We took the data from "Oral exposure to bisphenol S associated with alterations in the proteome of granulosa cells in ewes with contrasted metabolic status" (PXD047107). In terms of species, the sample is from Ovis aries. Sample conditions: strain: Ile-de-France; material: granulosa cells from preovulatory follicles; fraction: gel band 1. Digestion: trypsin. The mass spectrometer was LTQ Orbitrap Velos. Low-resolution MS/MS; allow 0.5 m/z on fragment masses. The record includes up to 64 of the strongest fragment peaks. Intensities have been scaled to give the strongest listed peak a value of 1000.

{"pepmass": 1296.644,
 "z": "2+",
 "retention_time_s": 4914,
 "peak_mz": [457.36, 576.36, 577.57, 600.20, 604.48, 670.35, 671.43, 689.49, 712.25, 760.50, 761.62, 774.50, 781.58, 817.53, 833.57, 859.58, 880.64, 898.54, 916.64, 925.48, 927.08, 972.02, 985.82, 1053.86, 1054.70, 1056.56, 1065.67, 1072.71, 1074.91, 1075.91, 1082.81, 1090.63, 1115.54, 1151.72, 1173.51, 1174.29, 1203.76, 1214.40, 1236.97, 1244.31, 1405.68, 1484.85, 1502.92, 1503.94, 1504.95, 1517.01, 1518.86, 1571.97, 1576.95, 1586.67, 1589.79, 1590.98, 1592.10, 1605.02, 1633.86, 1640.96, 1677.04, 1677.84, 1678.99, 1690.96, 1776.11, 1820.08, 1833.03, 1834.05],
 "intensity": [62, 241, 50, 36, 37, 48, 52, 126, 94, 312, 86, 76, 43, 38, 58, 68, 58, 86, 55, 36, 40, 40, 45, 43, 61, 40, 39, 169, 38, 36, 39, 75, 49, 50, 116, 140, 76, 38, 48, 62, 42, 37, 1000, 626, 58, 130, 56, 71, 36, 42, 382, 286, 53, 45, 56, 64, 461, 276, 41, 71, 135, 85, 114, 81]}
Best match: VFPLVSC(pam)VSSPSDENTVALGC(cam)LAR (70%); another sequence or form (30%)
Precursor neutral mass: 2591.273 Da
Fragment ions: 576.36 = y5 | 689.49 = y6 | 760.50 = y7 | 859.58 = y8 | 1203.76 = y11 | 1405.68 = y13 | 1502.92 = y14 | 1589.79 = y15 | 1677.04 = y16 | 1776.11 = y17 | 1173.51 = y22 2+ | 457.36 = b4 | 817.53 = b7 | 916.64 = b8 | 1090.63 = b10 | 1518.86 = b14 | 1833.03 = b17 | 671.43 = y6-H2O | 1484.85 = y14-H2O | 1571.97 = y15-H2O | 898.54 = b8-H2O | 1072.71 = b10-H2O | 761.62 = y7 13C | 1503.94 = y14 13C | 1590.98 = y15 13C | 1834.05 = b17 13C